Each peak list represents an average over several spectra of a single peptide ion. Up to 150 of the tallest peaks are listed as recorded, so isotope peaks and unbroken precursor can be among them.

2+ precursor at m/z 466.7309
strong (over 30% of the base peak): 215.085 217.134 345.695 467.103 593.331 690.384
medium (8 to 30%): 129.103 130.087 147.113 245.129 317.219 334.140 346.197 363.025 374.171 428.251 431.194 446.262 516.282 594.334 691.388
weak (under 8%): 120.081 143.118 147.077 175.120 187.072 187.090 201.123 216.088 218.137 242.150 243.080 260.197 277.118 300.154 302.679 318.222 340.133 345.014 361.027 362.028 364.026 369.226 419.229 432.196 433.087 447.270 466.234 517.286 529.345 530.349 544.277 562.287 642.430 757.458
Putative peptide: C[+39.9949]VPFEGLK
How sure: 0.99
Intensity explained: 75% | Backbone bonds with an ion: 6 of 7
Fragment assignments:
120.081  F immonium
129.103  y1-H2O
130.087  y1-NH3
147.113  y1
187.072  internal EG
215.085  a2
216.088  a2 M+1
217.134  internal PF-CO
218.137  internal PF-CO M+1
243.080  b2
245.129  internal PF
260.197  y2
277.118  internal FE
300.154  internal EGL
317.219  y3
318.222  y3 M+1
334.140  internal FEG
340.133  b3
345.695  y6 2+
346.197  y6 2+ M+1
374.171  internal PFE
428.251  y4-H2O
431.194  internal PFEG
432.196  internal PFEG M+1
446.262  y4
447.270  y4 M+1
544.277  internal PFEGL
593.331  y5
594.334  y5 M+1
690.384  y6
691.388  y6 M+1

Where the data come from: Organism: Escherichia coli. Frag. method: HCD.